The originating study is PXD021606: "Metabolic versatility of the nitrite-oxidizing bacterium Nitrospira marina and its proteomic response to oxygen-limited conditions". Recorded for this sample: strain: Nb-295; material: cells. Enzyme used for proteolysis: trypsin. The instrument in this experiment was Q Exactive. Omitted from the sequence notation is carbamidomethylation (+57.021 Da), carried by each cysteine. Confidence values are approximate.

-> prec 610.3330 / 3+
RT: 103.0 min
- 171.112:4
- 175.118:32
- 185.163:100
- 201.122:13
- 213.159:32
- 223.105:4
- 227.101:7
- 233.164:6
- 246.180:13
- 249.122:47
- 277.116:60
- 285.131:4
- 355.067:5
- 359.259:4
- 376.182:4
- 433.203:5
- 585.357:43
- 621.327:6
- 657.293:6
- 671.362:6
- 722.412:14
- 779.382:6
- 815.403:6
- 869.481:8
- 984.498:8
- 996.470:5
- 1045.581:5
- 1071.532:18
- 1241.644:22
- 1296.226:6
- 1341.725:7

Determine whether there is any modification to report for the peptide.
No, none.

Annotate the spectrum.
{"a(2)": 185.163, "int FE": 277.116, "int FE-CO": 249.122, "y(5)": 585.357, "b(2)": 213.159, "y(11)": 1241.644, "y(9)": 1071.532, "y(6)": 722.412, "int LS": 201.122, "y(2)": 246.180, "y(8)": 984.498, "y(7)": 869.481, "int PE": 227.101, "y(11)(2+)": 621.327, "int FEVG": 433.203, "int GL": 171.112, "y(3)": 359.259, "int FEV": 376.182, "int FH": 285.131}

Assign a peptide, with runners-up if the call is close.
VIFEVGLSDFHPELVK 0.99

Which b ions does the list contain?
b2.